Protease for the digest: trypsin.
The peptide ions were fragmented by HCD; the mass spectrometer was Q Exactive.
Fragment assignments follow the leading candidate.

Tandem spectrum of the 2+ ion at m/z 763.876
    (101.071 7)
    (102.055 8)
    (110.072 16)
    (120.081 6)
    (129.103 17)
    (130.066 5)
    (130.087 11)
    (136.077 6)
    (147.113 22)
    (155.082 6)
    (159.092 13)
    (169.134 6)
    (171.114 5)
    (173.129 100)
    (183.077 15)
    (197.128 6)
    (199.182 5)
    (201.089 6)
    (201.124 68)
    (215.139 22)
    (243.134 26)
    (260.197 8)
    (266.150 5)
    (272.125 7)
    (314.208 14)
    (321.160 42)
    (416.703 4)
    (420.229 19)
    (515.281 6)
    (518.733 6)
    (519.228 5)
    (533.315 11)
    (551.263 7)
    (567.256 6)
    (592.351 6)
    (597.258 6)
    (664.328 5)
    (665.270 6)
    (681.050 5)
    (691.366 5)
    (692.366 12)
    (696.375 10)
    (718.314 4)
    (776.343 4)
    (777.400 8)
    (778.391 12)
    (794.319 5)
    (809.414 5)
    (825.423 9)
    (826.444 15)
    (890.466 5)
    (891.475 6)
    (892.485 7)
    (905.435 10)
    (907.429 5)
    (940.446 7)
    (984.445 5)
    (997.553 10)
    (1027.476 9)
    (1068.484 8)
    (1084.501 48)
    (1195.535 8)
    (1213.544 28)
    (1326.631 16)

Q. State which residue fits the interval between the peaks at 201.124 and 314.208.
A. Measured gap 113.084 versus residue mass 113.084: a match to leucine or isoleucine (L/I).

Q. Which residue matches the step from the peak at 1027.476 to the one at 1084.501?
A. Observed 57.025, residue mass 57.021, matched to glycine (G).

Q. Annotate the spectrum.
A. y1 +K 147.113; y2 +C[Propionamide] 321.160; y3 +V 420.229; y4 +L 533.315; y5 +Y 696.375; y6 +E 825.423; y7 +D 940.446; y8 +S 1027.476; y9 +G 1084.501; y10 +E 1213.544; y11 +L 1326.631; b2 +SI 201.124; b3 +L 314.208; y1-H2O 129.103; y1-NH3 130.087; y10-H2O 1195.535; a2 173.129; internal LE-CO 215.139; internal LE 243.134; E immonium 102.055; Y immonium 136.077

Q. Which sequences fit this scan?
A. SILEGSDEYLVC[Propionamide]K
Match probability: 0.90
Lower-ranked matches: n/a

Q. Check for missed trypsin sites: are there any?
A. None.